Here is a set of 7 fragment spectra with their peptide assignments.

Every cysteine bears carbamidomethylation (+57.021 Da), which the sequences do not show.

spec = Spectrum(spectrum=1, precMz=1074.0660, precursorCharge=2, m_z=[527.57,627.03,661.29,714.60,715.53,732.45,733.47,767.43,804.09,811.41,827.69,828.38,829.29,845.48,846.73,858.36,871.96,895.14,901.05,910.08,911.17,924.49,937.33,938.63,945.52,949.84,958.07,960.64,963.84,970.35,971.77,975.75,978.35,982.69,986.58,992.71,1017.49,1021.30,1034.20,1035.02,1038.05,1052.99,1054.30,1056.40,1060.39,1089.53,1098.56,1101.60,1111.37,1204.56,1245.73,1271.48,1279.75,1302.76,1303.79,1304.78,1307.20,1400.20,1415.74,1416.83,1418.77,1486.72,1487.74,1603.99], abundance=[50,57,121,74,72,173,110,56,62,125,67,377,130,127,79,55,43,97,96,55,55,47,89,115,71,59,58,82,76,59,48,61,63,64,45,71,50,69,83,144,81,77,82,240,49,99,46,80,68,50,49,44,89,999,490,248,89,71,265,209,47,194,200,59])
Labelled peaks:
b_6+: 661.29
b_7+: 732.45
b_8-NH3+: 828.38
b_8-NH3+ isotope: 829.29
b_8+: 845.48
y_8+: 858.36
b_9-H2O+: 924.49
y_9+: 945.52
y_12+: 1302.76
y_12+ isotope: 1303.79
y_13+: 1415.74
y_13+ isotope: 1416.83
y_14+: 1486.72
y_14+ isotope: 1487.74
Peptide: NTFANLALPLFSMAEPVSPK 90%
Mods: none | Precursor error: +1.9 ppm | Explained intensity: 47% | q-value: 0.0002 | Species: Ceratopteris richardii | Observed mass: 2146.117 Da

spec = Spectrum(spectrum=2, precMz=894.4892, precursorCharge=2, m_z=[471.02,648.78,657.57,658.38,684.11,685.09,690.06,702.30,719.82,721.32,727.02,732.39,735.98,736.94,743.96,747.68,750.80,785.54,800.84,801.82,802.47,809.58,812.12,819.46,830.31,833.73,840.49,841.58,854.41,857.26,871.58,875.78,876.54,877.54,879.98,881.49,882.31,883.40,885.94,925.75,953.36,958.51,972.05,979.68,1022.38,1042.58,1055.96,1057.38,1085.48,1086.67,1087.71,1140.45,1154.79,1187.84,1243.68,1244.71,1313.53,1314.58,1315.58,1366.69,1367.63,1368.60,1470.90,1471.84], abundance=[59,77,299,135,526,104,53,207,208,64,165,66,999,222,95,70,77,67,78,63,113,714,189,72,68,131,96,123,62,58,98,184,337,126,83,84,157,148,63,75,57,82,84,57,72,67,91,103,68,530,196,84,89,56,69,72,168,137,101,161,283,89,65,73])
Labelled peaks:
b_7-H2O+: 684.11
b_7-H2O+ isotope: 685.09
b_7+: 702.30
y_14++: 735.98
y_7+: 785.54
y_15++: 809.58
y_10+: 1086.67
y_10+ isotope: 1087.71
y_12+: 1244.71
y_14+: 1470.90
y_14+ isotope: 1471.84
Peptide: AVFPEGTPGFVLDVLAR 90%
Mods: none | Precursor error: +1.2 ppm | Explained intensity: 38% | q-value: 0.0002 | Species: Ceratopteris richardii | Observed mass: 1786.964 Da

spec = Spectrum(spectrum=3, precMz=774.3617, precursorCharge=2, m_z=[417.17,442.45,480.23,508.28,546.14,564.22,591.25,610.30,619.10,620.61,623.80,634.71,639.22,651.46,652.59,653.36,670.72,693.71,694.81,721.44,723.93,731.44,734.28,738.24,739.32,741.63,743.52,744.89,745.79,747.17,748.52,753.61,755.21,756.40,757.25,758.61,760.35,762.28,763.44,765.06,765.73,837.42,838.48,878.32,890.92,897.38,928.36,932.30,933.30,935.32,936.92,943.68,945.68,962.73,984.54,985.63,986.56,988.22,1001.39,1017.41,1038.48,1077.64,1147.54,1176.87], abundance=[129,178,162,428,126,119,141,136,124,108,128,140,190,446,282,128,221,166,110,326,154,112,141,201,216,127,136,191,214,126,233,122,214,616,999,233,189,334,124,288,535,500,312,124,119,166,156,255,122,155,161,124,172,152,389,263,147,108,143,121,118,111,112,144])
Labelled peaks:
y_3+: 417.17
b_5+ or y_4+: 564.22
y_5+: 651.46
prec-H2O++: 765.73
y_6+: 837.42
y_6+ isotope: 838.48
b_7+: 897.38
y_7+: 984.54
y_7+ isotope: 985.63
y_8+: 1147.54
Peptide: LGDDYFWSFIER 99%
Mods: none | Precursor error: -0.3 ppm | Explained intensity: 22% | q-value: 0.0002 | Species: Ceratopteris richardii | Observed mass: 1546.709 Da

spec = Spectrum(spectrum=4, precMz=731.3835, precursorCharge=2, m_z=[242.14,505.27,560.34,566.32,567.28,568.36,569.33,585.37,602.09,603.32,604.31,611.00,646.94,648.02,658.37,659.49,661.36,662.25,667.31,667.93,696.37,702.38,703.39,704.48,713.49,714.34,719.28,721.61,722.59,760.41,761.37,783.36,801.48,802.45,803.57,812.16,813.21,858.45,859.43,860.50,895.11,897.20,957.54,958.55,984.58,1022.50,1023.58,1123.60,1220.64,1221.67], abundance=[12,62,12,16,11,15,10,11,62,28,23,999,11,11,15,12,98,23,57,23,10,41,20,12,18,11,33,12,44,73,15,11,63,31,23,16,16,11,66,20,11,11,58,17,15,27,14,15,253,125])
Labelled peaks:
y_4+: 505.27
b_6+: 603.32
y_5+: 604.31
y_11++: 611.00
y_6+: 661.36
y_6+ isotope: 662.25
y_12++: 667.31
b_7+: 702.38
b_7+ isotope: 703.39
prec-H2O++: 722.59
y_7+: 760.41
y_7+ isotope: 761.37
b_8+: 801.48
b_8+ isotope: 802.45
b_9+: 858.45
y_8+: 859.43
y_8+ isotope: 860.50
b_10+: 957.54
b_10+ isotope: 958.55
y_9+: 1022.50
y_9+ isotope: 1023.58
y_11+: 1220.64
y_11+ isotope: 1221.67
Peptide: GAIPTYVVGVNEDK 99%
Mods: none | Precursor error: +0.9 ppm | Explained intensity: 83% | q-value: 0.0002 | Species: Ceratopteris richardii | Observed mass: 1460.752 Da

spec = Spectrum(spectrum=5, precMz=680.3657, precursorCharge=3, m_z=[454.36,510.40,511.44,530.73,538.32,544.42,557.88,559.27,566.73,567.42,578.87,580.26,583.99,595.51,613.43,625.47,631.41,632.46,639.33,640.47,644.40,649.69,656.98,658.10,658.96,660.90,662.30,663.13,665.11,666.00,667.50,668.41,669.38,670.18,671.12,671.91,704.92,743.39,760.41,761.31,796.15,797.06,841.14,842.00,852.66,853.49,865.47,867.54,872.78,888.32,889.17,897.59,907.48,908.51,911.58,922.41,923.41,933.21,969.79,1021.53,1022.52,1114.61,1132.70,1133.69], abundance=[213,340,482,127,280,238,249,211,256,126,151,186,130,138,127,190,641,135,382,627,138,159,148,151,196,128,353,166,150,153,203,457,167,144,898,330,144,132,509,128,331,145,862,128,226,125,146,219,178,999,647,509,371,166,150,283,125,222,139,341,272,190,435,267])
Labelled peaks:
y_8++: 454.36
b_10++: 510.40
b_5+: 538.32
y_5+: 544.42
y_10++: 559.27
b_11++: 566.73
y_6+: 631.41
y_6+ isotope: 632.46
b_6+: 639.33
b_12++: 640.47
b_13++: 704.92
y_7-NH3+: 743.39
y_7+: 760.41
y_7+ isotope: 761.31
b_16++: 841.14
b_8+: 865.47
y_16++: 872.78
b_17++: 897.59
y_8+: 907.48
y_8+ isotope: 908.51
b_9+ or y_17++: 922.41
b_18++: 933.21
b_11-H2O+: 1114.61
b_11+: 1132.70
b_11+ isotope: 1133.69
Peptide: VPVLETPEGPLFESNAIAR 99%
Mods: none | Precursor error: +0.9 ppm | Explained intensity: 45% | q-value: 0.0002 | Species: Ceratopteris richardii | Observed mass: 2038.075 Da

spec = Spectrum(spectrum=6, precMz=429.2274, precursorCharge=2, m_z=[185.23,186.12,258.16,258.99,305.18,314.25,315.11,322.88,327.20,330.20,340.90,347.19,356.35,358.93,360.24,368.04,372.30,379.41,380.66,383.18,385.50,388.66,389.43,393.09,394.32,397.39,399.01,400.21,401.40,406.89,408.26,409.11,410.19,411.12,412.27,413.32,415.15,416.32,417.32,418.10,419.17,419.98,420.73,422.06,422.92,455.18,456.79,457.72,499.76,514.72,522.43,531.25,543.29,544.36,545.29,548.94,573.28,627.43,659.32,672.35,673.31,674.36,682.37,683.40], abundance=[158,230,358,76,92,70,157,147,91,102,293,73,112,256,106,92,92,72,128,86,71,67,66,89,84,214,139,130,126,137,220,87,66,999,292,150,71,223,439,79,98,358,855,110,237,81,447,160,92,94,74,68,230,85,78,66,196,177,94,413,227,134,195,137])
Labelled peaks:
b_2+: 186.12
y_2-H2O+: 258.16
b_3+: 315.11
prec-H2O++: 419.98
y_5+: 543.29
y_5+ isotope: 544.36
y_6+: 672.35
y_6+ isotope: 673.31
Peptide: QGEPIGTR 90%
Mods: none | Precursor error: -0.0 ppm | Explained intensity: 18% | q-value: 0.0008 | Species: Ceratopteris richardii | Observed mass: 856.440 Da

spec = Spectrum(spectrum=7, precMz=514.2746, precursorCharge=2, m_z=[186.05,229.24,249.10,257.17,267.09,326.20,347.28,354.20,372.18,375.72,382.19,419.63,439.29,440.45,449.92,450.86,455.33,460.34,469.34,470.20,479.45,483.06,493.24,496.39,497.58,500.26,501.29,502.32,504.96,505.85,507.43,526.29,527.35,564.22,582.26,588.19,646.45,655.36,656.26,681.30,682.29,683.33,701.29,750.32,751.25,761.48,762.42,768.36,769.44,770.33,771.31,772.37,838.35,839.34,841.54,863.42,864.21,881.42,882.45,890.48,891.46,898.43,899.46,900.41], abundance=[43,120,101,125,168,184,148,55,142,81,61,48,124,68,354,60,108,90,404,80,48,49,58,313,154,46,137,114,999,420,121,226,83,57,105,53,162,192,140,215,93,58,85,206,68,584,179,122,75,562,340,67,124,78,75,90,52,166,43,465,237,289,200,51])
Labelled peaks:
b_2-H2O+: 249.10
b_2+: 267.09
y_3+: 347.28
a_3+: 354.20
b_3+: 382.19
b_4+: 469.34
b_4+ isotope: 470.20
prec-H2O++: 504.96
b_5-H2O+: 564.22
b_5+: 582.26
y_6+: 646.45
b_6+: 681.30
b_6+ isotope: 682.29
b_7-H2O+: 750.32
b_7-H2O+ isotope: 751.25
y_7+: 761.48
y_7+ isotope: 762.42
b_7+: 768.36
b_7+ isotope: 769.44
b_8-H2O+: 863.42
b_8+: 881.42
b_8+ isotope: 882.45
y_8+: 890.48
y_8+ isotope: 891.46
Peptide: HEDSLVSLK 99%
Mods: none | Precursor error: +0.1 ppm | Explained intensity: 46% | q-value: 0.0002 | Species: Ceratopteris richardii | Observed mass: 1026.535 Da

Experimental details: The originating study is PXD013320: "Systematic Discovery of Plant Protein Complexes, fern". The sample was taken from Ceratopteris richardii. Frozen fronds powdered, extracted in Tris/NaCl/NP40 buffer, fractionated by SEC (BioSep SEC-s4000), SP3 bead digestion with trypsin, C18 desalting, Orbitrap Fusion data-dependent CID, 75 min gradient. The sample was digested using trypsin. The measurements were made on Orbitrap Fusion. Fragment tolerance: 0.5 m/z.